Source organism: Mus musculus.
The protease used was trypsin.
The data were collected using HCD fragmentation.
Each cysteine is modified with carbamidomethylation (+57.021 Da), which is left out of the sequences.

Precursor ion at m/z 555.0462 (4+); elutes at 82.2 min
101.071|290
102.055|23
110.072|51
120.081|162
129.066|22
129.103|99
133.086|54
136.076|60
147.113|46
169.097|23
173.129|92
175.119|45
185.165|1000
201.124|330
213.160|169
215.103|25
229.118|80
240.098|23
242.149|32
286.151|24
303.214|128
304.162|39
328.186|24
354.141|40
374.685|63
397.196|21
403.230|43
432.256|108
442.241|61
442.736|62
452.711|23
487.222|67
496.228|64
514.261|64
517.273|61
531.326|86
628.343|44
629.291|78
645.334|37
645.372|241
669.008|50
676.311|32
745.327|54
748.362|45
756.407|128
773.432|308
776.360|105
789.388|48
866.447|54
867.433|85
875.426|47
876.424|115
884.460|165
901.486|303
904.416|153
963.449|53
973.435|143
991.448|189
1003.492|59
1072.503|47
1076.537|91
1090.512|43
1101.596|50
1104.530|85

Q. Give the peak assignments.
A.
y1	147.11
y2	303.21
y3	432.26
y4	531.33
y5	645.37
y6	773.43
y7	901.49
y9	1101.60
y16+++	669.01
b2	213.16
b3	328.19
y1-H2O	129.10
y5-NH3	628.34
y6-NH3	756.41
y7-NH3	884.46
y7-H2O++	442.24
y7-NH3++	442.74
a2	185.17
internal-SL-CO	173.13
internal-SL	201.12
internal-VD	215.10
internal-DL	229.12
internal-LQ	242.15
internal-ER	286.15
internal-DLER	514.26
Imm-Q	101.07
Imm-E	102.06
Imm-F	120.08

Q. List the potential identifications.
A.
  LVDLERDFQSLQQNVERK (confidence 0.99)